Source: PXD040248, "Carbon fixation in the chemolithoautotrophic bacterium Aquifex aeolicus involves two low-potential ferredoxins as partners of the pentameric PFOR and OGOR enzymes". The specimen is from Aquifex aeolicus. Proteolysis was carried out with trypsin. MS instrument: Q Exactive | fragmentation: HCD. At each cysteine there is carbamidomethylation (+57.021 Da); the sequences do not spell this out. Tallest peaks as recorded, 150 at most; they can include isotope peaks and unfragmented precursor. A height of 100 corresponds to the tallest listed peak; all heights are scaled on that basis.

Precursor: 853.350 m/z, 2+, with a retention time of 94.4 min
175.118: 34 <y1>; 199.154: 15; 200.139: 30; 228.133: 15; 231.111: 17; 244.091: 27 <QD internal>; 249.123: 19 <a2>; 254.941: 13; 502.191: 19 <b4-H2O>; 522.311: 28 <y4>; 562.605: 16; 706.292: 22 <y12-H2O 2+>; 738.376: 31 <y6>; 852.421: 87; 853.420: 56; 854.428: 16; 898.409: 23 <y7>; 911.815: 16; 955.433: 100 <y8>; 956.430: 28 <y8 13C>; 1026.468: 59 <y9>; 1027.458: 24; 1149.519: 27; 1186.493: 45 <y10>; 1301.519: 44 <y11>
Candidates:
* EFQDCAGCSESFIR, 99%
Matched intensity: 59%; Cleavages seen: 8 of 13; From protein: Hydrogenase small subunit (mbhS2, O67095); Protein positions: 55-68; Species: Aquifex aeolicus; Observed mass: 1704.685 Da; Cleavage: one end was not made by the enzyme; Residues whose order the peaks leave open: E1-Q3, S9-E10, S11-I13